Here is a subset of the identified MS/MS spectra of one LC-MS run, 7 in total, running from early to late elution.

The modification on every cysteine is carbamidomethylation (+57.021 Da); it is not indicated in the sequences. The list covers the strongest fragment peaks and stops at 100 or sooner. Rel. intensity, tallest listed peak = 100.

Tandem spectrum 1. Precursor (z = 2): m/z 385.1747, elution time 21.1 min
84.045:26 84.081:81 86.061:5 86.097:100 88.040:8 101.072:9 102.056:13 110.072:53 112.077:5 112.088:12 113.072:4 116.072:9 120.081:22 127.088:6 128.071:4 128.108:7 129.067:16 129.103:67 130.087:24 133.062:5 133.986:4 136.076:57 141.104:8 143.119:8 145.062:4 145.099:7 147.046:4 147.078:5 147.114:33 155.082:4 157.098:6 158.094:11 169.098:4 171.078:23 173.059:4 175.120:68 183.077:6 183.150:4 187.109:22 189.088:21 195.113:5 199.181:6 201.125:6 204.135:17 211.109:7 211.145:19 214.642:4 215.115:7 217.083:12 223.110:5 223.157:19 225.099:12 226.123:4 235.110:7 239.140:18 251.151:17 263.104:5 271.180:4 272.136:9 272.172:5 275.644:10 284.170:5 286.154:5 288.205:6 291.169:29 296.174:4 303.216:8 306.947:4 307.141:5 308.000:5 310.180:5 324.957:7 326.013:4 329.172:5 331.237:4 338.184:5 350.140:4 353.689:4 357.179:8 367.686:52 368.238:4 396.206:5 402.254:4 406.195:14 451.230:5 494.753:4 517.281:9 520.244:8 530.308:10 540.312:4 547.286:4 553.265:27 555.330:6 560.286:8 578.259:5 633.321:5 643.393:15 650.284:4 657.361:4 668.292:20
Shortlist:
1) TDFDSGK - near certain
Labelled peaks:
m/z 84.081: K-NH3 immonium
m/z 129.103: y1-H2O
m/z 147.114: y1
m/z 291.169: y3
m/z 553.265: y5
m/z 130.087: y1-NH3
m/z 187.109: y2-NH3
m/z 120.081: F immonium
m/z 189.088: a2
m/z 668.292: y6
m/z 204.135: y2
m/z 406.195: y4
m/z 217.083: b2
m/z 88.040: D immonium
m/z 650.284: y6-H2O

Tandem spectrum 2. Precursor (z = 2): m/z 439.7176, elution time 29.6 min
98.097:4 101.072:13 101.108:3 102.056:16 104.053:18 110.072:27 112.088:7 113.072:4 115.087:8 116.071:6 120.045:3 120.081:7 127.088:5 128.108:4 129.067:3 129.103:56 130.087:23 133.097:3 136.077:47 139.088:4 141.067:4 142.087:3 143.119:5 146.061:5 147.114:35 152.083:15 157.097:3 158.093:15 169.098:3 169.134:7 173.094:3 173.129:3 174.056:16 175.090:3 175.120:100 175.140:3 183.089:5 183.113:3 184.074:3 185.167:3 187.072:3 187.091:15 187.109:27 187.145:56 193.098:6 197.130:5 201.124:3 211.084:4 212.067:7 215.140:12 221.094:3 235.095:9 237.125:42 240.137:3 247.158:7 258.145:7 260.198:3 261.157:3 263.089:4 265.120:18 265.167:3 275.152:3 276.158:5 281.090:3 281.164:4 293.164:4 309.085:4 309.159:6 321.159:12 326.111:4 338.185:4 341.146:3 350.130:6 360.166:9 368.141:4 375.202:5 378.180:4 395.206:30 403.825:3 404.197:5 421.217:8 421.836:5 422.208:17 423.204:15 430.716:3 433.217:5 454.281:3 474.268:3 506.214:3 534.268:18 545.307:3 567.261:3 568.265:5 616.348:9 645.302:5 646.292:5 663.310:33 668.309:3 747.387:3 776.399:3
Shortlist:
1) MMAAVNNK - very likely
Labelled peaks:
m/z 129.103: y1-H2O
m/z 147.114: y1
m/z 130.087: y1-NH3
m/z 104.053: M immonium
m/z 616.348: y6
m/z 235.095: a2
m/z 375.202: y3
m/z 263.089: b2
m/z 474.268: y4
m/z 747.387: y7
m/z 545.307: y5
m/z 101.108: K immonium
m/z 261.157: y2
m/z 430.716: precursor-H2O^2+

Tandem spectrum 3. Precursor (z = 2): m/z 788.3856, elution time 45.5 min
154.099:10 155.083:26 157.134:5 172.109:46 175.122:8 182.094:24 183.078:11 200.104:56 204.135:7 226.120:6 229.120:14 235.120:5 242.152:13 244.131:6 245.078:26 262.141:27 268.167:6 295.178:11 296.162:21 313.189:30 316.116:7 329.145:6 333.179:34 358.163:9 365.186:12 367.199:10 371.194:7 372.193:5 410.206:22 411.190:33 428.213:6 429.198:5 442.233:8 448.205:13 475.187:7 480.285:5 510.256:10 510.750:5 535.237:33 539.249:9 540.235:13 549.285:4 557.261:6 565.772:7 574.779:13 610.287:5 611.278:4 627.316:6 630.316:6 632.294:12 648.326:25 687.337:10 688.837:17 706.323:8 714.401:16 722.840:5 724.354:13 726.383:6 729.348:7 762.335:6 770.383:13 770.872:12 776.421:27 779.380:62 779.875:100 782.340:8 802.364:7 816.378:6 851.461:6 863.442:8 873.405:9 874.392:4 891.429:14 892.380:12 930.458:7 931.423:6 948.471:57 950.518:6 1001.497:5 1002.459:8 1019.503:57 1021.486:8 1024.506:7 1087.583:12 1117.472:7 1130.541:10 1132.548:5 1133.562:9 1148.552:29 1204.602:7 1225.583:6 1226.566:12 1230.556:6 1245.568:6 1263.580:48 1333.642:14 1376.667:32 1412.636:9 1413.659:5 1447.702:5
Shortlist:
1) QALDEAGDKLSDADK - near certain
Labelled peaks:
m/z 779.875: precursor-NH3^2+
m/z 779.380: precursor-H2O^2+
m/z 948.471: y9
m/z 1019.503: y10
m/z 200.104: b2
m/z 1263.580: y12
m/z 172.109: a2
m/z 333.179: y3
m/z 535.237: y5
m/z 411.190: b4-NH3
m/z 1376.667: y13
m/z 313.189: b3
m/z 1148.552: y11
m/z 776.421: y7
m/z 262.141: y2
m/z 245.078: int. DE
m/z 648.326: y6
m/z 182.094: b2-H2O
m/z 410.206: b4-H2O
m/z 296.162: b3-NH3
m/z 688.837: y13^2+
m/z 229.120: int. LD
m/z 574.779: y11^2+
m/z 448.205: y4
m/z 724.354: y14^2+
m/z 540.235: b5-NH3
m/z 1226.566: b12-NH3
m/z 632.294: y12^2+
m/z 183.078: b2-NH3
m/z 295.178: b3-H2O
m/z 1130.541: y11-H2O
m/z 510.256: y10^2+
m/z 539.249: b5-H2O
m/z 358.163: int. LDE
m/z 1412.636: b14-NH3
m/z 782.340: b8-H2O
m/z 706.323: b14-H2O^2+
m/z 1024.506: b10-NH3
m/z 316.116: int. DEA
m/z 565.772: y11-H2O^2+
m/z 930.458: y9-H2O
m/z 244.131: y2-H2O
m/z 428.213: b4
m/z 1245.568: y12-H2O
m/z 1225.583: b12-H2O
m/z 557.261: b5
m/z 630.316: y6-H2O
m/z 1447.702: y14
m/z 610.287: b6-H2O
m/z 1001.497: y10-H2O
m/z 372.193: int. AGDK
m/z 429.198: int. ALDE

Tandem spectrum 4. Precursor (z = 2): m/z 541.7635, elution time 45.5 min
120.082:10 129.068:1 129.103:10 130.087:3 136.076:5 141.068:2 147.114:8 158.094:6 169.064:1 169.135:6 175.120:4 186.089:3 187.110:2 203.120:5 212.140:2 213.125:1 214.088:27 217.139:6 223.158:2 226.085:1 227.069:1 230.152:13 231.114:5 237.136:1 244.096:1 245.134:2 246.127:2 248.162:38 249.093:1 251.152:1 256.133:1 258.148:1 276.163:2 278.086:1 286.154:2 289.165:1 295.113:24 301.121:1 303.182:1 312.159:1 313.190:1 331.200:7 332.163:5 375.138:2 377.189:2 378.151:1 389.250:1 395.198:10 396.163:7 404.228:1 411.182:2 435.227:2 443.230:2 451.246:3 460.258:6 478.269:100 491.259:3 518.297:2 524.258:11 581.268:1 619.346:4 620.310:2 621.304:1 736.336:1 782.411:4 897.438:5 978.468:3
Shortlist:
1) NADYTEITR - very likely
Labelled peaks:
m/z 158.094: a2
m/z 897.438: y7
m/z 136.076: Y immonium
m/z 175.120: y1
m/z 782.411: y6
m/z 619.346: y5
m/z 186.089: b2
m/z 518.297: y4
m/z 389.250: y3
m/z 169.064: b2-NH3

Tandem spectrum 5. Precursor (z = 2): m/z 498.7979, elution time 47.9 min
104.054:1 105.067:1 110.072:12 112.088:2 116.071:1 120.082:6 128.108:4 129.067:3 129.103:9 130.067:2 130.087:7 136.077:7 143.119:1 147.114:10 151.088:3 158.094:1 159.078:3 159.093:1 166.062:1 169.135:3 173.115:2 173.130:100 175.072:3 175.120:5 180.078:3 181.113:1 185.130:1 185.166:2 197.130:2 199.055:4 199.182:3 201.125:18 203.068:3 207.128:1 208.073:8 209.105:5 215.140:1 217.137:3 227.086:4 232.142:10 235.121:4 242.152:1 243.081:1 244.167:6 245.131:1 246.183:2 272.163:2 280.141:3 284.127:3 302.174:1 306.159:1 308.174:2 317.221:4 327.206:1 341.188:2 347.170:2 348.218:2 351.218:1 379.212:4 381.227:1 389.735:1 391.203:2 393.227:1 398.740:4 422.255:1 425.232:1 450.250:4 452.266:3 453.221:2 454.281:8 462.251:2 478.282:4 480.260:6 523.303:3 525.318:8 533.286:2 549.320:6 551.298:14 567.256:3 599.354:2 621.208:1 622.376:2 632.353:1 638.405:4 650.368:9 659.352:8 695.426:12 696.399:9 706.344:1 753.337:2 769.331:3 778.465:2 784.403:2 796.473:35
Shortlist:
1) SITGLAHAVK - near certain
Labelled peaks:
m/z 173.130: a2
m/z 796.473: y8
m/z 201.125: b2
m/z 695.426: y7
m/z 110.072: H immonium
m/z 147.114: y1
m/z 129.103: y1-H2O
m/z 525.318: y5
m/z 454.281: y4
m/z 130.087: y1-NH3
m/z 209.105: int. AH
m/z 317.221: y3
m/z 398.740: y8^2+
m/z 379.212: int. GLAH
m/z 638.405: y6
m/z 280.141: int. AHA
m/z 159.078: int. TG
m/z 308.174: int. HAV
m/z 197.130: int. IT-H2O
m/z 778.465: y8-H2O
m/z 272.163: int. ITG
m/z 246.183: y2
m/z 348.218: y7^2+
m/z 341.188: b4-H2O
m/z 302.174: b3
m/z 215.140: int. IT
m/z 393.227: int. LAHA
m/z 185.130: int. LA
m/z 389.735: y8-H2O^2+
m/z 242.152: int. GLA

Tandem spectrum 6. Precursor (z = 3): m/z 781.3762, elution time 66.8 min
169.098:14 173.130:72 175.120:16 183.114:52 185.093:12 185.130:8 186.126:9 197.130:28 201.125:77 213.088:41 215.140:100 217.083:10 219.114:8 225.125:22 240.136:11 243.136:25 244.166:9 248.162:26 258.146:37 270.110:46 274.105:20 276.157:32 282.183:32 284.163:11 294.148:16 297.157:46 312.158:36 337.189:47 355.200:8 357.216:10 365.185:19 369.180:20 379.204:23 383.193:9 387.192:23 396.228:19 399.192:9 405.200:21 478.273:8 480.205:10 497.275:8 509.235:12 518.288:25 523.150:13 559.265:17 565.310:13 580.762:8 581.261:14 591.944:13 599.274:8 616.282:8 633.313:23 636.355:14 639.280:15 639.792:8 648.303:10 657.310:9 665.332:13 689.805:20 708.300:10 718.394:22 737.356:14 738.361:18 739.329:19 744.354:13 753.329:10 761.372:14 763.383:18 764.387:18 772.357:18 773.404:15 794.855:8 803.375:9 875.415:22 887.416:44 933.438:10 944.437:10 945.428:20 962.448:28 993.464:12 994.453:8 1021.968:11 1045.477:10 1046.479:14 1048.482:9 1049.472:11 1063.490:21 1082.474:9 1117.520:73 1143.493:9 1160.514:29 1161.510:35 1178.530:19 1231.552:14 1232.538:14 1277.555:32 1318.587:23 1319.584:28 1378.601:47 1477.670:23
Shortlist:
1) VTVGPDPAQVTCPSCHASVMTK - near certain
Labelled peaks:
m/z 201.125: b2
m/z 1117.520: y10
m/z 173.130: a2
m/z 183.114: b2-H2O
m/z 1378.601: y12
m/z 270.110: int. GPD
m/z 297.157: int. PAQ
m/z 887.416: y16^2+
m/z 258.146: int. TVG
m/z 1277.555: y11
m/z 282.183: b3-H2O
m/z 248.162: y2
m/z 379.204: y3
m/z 1477.670: y13
m/z 369.180: int. VGPD
m/z 689.805: y12^2+
m/z 396.228: int. PAQV
m/z 559.265: y10^2+
m/z 773.404: y7
m/z 639.280: y11^2+
m/z 565.310: y5
m/z 993.464: y18^2+
m/z 1021.968: y19^2+
m/z 240.136: int. TVG-H2O
m/z 357.216: b4
m/z 933.438: y8
m/z 657.310: int. PAQVTC
m/z 803.375: y14^2+
m/z 478.273: y4
m/z 497.275: int. PAQVT
m/z 794.855: y14-NH3^2+
m/z 355.200: int. TVGP

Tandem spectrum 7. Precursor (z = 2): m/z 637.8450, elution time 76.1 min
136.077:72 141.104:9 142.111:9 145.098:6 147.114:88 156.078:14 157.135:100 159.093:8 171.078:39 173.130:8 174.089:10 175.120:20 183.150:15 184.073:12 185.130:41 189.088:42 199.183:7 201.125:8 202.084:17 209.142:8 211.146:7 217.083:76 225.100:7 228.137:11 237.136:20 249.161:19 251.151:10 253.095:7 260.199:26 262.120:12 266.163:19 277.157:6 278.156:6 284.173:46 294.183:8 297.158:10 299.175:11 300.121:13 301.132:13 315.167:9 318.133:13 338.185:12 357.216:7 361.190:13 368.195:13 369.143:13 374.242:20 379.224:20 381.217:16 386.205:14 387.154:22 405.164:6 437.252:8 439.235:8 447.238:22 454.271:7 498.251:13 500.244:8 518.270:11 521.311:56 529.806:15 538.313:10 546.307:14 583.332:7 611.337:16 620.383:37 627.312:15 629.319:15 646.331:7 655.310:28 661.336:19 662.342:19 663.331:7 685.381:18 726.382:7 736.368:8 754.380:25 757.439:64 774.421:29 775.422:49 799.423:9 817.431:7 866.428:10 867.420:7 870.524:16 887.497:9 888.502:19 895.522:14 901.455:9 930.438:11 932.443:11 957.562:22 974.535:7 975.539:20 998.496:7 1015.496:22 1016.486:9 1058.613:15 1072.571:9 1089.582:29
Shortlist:
1) TDTSLHVFNLK - near certain
Labelled peaks:
m/z 147.114: y1
m/z 217.083: b2
m/z 757.439: y6
m/z 521.311: y4
m/z 189.088: a2
m/z 620.383: y5
m/z 655.310: b6
m/z 260.199: y2
m/z 754.380: b7
m/z 1015.496: b9
m/z 957.562: y8
m/z 387.154: b4-H2O
m/z 379.224: y6^2+
m/z 374.242: y3
m/z 870.524: y7
m/z 627.312: a6
m/z 529.806: y9^2+
m/z 1058.613: y9
m/z 498.251: int. HVFN
m/z 318.133: b3
m/z 361.190: int. VFN
m/z 300.121: b3-H2O
m/z 338.185: int. SLH
m/z 901.455: b8
m/z 500.244: b5-H2O
m/z 736.368: b7-H2O
m/z 439.235: int. TSLH
m/z 437.252: int. SLHV
m/z 357.216: y3-NH3
m/z 726.382: a7
m/z 405.164: b4

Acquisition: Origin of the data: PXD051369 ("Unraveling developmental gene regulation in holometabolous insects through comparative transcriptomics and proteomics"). The origin of the sample is Bombyx mori. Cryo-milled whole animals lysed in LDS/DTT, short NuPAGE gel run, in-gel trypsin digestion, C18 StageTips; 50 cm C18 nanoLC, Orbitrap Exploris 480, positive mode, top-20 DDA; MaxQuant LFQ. Enzyme used for proteolysis: trypsin. Spectra were recorded on Orbitrap Exploris 480 using HCD fragmentation.